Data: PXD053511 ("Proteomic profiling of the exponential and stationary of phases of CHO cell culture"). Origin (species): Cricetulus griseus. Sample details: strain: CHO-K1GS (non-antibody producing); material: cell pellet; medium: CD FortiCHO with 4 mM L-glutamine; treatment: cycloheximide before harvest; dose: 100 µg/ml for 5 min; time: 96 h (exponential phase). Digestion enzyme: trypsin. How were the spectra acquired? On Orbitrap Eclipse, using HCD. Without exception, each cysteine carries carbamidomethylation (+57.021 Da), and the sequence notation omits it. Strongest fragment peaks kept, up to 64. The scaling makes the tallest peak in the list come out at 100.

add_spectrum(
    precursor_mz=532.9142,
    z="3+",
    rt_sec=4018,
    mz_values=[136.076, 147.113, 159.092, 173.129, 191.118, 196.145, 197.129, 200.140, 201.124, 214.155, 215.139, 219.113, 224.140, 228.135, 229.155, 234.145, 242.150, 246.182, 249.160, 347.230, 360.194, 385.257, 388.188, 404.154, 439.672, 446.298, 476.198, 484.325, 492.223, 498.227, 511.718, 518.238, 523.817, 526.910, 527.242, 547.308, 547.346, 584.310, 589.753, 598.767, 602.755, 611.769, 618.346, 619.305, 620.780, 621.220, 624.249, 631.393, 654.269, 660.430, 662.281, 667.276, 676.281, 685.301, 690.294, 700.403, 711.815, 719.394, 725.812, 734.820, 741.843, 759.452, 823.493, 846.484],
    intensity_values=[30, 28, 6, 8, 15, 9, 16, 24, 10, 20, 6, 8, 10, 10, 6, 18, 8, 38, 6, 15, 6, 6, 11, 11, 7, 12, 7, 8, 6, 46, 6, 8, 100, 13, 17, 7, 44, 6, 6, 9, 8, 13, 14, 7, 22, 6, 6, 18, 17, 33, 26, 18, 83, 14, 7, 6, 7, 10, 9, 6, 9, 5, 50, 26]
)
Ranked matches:
- NLEPEWATAATEVK, carrying a calcium ion in place of two protons (+37.947 Da) at an undetermined site [probable]
Observed mass: 1595.721 Da
Labelled peaks:
mz,ion
147.113,y1
159.092,imm. W
200.140,a2
228.135,b2
229.155,y2-NH3
246.182,y2
526.910,precursor-H2O³⁺
527.242,precursor-NH3³⁺
547.308,y5
611.769,y11-H2O²⁺
618.346,y6
620.780,y11²⁺
621.220,b5
685.301,y12²⁺
719.394,y7
741.843,y13²⁺